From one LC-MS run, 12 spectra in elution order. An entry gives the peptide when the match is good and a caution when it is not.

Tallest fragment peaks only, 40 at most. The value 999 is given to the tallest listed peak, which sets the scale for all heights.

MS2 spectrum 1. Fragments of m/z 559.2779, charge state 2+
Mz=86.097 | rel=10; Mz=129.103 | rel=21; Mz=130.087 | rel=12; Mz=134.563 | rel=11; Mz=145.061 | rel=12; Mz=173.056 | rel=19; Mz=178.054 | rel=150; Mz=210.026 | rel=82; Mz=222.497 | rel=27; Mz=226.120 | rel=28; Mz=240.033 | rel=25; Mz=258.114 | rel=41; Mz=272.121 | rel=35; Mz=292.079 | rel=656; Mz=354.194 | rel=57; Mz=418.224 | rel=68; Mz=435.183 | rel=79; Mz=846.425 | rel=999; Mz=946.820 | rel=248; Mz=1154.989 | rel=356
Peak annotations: y(7) = 846.425, b(2) +DG = 173.056, b(3) +V = 272.121, y(1)-H2O = 129.103, y(1)-NH3 = 130.087, a(2) = 145.061, imm. L/I = 86.097
Likeliest peptide: DGVSDQQLQK (confidence 60%)
Observed mass: 1116.541 Da

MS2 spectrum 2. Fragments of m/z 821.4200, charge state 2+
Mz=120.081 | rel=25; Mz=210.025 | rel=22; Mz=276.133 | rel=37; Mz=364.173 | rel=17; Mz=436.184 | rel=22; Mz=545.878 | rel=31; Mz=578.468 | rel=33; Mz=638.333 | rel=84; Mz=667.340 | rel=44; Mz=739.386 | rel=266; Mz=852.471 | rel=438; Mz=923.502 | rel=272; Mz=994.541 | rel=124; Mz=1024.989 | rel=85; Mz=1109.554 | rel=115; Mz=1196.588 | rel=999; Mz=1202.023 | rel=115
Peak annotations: y(6) = 638.333, y(7) +T = 739.386, y(8) +L = 852.471, y(9) +A = 923.502, y(10) +A = 994.541, y(11) +D = 1109.554, y(12) +S = 1196.588, internal FQ = 276.133, imm. F = 120.081
Likeliest peptide: GLFQSDAALTTSTTTK (confidence 90%)
Formula: C70H116N18O27; Error: -0.2 ppm; Observed mass: 1640.825 Da

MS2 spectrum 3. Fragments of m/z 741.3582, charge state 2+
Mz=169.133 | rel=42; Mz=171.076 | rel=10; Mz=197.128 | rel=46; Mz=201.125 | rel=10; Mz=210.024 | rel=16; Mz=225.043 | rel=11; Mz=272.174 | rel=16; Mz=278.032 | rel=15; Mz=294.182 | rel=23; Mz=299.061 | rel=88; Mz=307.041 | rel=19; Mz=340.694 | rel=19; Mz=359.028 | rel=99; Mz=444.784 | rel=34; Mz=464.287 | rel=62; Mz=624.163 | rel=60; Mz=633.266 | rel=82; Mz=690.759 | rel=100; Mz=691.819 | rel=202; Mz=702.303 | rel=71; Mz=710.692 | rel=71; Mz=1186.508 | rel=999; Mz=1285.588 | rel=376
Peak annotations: y(2) +FK = 294.182, y(4) +GI = 464.287, y(10) = 1186.508, y(11) +V = 1285.588, y(12)²⁺ +P = 691.819, b(2) +VP = 197.128, a(2) = 169.133, internal VT = 201.125
Likeliest peptide: VPVTC[+57.0215]SC[+57.0215]VDGIFK (confidence 90%)
Formula: C64H104N16O20S2; Error: -2.4 ppm; Observed mass: 1480.702 Da

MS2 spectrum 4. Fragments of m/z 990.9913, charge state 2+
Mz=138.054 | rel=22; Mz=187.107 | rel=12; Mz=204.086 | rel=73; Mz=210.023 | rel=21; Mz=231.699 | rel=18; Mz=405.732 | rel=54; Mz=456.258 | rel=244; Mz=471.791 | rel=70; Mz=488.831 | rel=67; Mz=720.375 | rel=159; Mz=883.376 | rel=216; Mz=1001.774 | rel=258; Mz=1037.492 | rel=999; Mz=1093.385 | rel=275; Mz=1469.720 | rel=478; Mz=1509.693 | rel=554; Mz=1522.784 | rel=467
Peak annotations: y(4) = 456.258, y(6) +TY = 720.375, y(9) +TTD = 1037.492, y(13) = 1509.693, b(2) +VS = 187.107
Likeliest peptide: VSTAIETELTTDTYPPSR (confidence 90%)
Formula: C85H137N21O33; Error: -0.4 ppm; Observed mass: 1979.968 Da

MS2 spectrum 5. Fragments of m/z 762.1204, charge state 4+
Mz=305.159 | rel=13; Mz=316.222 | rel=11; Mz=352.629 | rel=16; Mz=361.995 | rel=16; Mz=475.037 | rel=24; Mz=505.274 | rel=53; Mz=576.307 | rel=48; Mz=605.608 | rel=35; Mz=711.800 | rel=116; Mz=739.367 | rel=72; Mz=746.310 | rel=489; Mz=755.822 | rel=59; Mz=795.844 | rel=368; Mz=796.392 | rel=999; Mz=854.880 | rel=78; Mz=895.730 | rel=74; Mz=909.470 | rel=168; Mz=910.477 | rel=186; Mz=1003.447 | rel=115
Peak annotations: y(5) = 505.274, y(6) +A = 576.307, y(7) +Y = 739.367, y(8) +G = 796.392, y(9) +L = 909.470, b(15)²⁺ = 711.800, b(16)-H2O²⁺ = 746.310, b(17)-H2O²⁺ = 795.844, b(22)-H2O²⁺ = 1003.447, y(9)+i = 910.477
Likeliest peptide: DDEGHGTHTATTAAGSVVTGASLLGYATGTAR (confidence 60%)
Observed mass: 3044.452 Da

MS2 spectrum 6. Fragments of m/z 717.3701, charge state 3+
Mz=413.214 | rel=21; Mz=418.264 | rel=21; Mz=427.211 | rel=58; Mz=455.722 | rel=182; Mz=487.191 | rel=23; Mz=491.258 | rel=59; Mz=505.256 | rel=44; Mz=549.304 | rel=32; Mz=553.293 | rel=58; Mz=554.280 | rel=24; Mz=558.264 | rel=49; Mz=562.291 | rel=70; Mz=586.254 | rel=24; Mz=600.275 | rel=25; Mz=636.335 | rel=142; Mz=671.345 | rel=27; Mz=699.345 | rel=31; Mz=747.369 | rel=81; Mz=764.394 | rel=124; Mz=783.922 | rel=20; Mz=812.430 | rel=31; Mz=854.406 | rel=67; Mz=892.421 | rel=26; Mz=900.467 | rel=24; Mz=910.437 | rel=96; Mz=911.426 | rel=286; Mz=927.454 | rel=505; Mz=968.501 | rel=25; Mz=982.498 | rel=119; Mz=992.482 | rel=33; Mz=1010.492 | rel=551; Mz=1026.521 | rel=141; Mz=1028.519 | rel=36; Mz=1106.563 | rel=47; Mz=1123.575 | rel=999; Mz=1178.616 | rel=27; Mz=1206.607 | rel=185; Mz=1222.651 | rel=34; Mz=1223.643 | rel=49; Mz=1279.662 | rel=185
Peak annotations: y(4) = 418.264, y(5) +M = 549.304, y(6) +S = 636.335, y(7) +Q = 764.394, y(8) +Y = 927.454, y(9) +V = 1026.521, y(10) +P = 1123.575, y(10)²⁺ = 562.291, y(11) +V = 1222.651, y(12) +G = 1279.662, b(11) = 1223.643, y(7)-NH3 = 747.369, b(5)-H2O = 553.293, b(5)-NH3 = 554.280, b(7)-NH3 = 854.406, b(7)-H2O²⁺ = 427.211, b(8)-H2O = 910.437, b(8)-NH3 = 911.426, b(8)-H2O²⁺ = 455.722, b(9)-NH3 = 1010.492, b(9)-H2O²⁺ = 505.256, b(10)-H2O = 1106.563, b(11)-NH3 = 1206.607, internal EYHG = 487.191
Likeliest peptide: QSLLEYHGVPVYQSMASLK (confidence 99%)
Formula: C97H152N24O29S; Error: +0.3 ppm; Observed mass: 2149.088 Da

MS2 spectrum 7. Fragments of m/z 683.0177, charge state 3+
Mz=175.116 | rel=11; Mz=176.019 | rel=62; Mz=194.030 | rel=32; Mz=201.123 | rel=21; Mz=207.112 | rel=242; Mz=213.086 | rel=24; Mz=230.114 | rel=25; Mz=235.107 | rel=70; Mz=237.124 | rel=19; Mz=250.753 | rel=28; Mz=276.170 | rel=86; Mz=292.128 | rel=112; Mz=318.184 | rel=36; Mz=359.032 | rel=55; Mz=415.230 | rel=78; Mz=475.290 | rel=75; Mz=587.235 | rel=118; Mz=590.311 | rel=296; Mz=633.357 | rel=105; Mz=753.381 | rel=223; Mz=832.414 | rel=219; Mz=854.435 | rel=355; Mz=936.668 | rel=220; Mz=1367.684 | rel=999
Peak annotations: y(5) = 475.290, y(6) +D = 590.311, y(7) +Y = 753.381, y(8) +T = 854.435, y(13) = 1367.684, b(2) +SF = 235.107, b(3) +G = 292.128, a(2) = 207.112, internal LS = 201.123, internal PD = 213.086, internal FK = 276.170, internal FGL = 318.184
Likeliest peptide: SFGLFKPDLSTTYDAGLSK (confidence 90%)
Formula: C94H143N21O30; Error: +0.1 ppm; Observed mass: 2046.031 Da

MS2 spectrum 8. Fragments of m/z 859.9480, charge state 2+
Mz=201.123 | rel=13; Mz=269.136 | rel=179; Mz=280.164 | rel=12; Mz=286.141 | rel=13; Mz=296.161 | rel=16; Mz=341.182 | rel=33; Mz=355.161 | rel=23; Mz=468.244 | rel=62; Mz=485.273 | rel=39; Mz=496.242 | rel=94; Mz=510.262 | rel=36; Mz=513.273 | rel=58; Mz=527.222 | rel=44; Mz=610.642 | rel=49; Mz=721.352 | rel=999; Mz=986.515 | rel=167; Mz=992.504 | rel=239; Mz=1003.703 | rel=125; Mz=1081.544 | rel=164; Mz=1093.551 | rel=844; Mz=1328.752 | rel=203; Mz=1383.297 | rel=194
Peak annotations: y(4) = 510.262, y(6) +PN = 721.352, y(8)²⁺ +TI = 468.244, y(9) +G = 992.504, y(10) +T = 1093.551, b(3) +LGD = 286.141, b(5) +NL = 513.273, b(5)-NH3 = 496.242, a(5) = 485.273
Likeliest peptide: LGDNLLTGTIPNTFDK (confidence 90%)
Formula: C76H123N19O26; Error: -4.2 ppm; Observed mass: 1717.881 Da

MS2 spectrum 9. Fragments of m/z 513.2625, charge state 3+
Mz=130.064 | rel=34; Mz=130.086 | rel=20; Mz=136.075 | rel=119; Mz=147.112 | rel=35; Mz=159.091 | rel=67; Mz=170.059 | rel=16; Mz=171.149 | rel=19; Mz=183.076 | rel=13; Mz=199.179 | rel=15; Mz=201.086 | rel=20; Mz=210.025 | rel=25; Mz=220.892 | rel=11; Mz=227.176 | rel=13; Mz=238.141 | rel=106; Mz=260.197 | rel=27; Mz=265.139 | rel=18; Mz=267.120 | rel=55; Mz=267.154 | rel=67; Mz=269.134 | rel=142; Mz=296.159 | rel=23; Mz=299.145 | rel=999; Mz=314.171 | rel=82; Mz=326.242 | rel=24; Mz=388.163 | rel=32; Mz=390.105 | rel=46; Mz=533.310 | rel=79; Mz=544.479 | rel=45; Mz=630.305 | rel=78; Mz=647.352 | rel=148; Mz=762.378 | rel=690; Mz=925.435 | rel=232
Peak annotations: y(1) +K = 147.112, y(2) +L = 260.197, y(4) +C[+57.0215]L = 533.310, y(5) +N = 647.352, y(6) +D = 762.378, y(7) +Y = 925.435, b(2) +EA = 201.086, b(3) +I = 314.171, y(1)-NH3 = 130.086, b(2)-H2O = 183.076, b(3)-H2O = 296.159, internal II-CO = 199.179, internal II = 227.176, internal NC[+57.0215]L = 388.163, internal DNC[+57.0215] = 390.105, imm. Y = 136.075, imm. W = 159.091
Likeliest peptide: EAIIWYDNC[+57.0215]LLK (confidence 99%)
Formula: C71H108N16O20S; Error: +0.7 ppm; Observed mass: 1536.766 Da

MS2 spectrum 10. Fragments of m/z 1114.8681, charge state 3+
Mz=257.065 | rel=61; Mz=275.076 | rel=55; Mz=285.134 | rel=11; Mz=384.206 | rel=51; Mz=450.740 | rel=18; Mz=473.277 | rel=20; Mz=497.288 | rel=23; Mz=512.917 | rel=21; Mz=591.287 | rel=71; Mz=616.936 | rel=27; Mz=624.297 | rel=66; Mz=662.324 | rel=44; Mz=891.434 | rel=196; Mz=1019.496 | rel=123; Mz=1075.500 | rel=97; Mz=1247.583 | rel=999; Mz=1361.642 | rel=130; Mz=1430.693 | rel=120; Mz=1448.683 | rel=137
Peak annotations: y(6) = 591.287, y(7) +A = 662.324, y(9) +TQ = 891.434, y(10) +Q = 1019.496, y(12) +PM = 1247.583, y(12)²⁺ = 624.297, y(13) +N = 1361.642, y(14) +S = 1448.683, b(2) +FH = 285.134, b(3) +V = 384.206, b(4) +L = 497.288
Likeliest peptide: FHVLPQYFSLSQFQTASNPMQTQAGGTSNR (confidence 90%)
Formula: C147H220N42O46S; Error: -1.9 ppm; Observed mass: 3341.582 Da

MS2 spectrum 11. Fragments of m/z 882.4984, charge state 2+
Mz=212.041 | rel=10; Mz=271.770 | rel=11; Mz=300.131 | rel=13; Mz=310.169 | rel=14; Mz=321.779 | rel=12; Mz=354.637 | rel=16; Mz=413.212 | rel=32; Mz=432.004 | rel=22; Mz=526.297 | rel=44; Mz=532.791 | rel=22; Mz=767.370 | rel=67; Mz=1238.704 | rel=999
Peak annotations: y(3) +HEK = 413.212, y(4) +L = 526.297, b(11) = 1238.704
Likeliest peptide: KTHLMLESAKVLHEK (confidence 60%)
Observed mass: 1762.982 Da

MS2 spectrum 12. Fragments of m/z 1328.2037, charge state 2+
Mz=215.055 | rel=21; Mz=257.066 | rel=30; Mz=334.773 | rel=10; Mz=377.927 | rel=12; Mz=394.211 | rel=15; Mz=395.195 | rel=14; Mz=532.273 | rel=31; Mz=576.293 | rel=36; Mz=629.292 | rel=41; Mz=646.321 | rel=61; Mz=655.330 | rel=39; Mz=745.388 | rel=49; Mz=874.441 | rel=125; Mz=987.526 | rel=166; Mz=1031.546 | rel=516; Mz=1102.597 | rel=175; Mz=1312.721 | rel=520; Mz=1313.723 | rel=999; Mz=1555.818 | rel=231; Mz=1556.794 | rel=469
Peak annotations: y(9) = 1031.546, y(10) +A = 1102.597, y(12) +PL = 1312.721, y(14) +NE = 1555.818, b(6) = 646.321, b(7) +V = 745.388, b(8) +E = 874.441, b(9) +L = 987.526, b(4)-H2O = 394.211, b(4)-NH3 = 395.195, b(6)-NH3 = 629.292, internal PEVTLD = 655.330
Likeliest peptide: NPSLYAVELINEPLAPEVTLDMVK (confidence 90%)
Formula: C120H195N27O38S; Error: +1.9 ppm; Observed mass: 2654.393 Da

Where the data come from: The digestion used trypsin. The mass spectrometer used for acquisition was Q Exactive.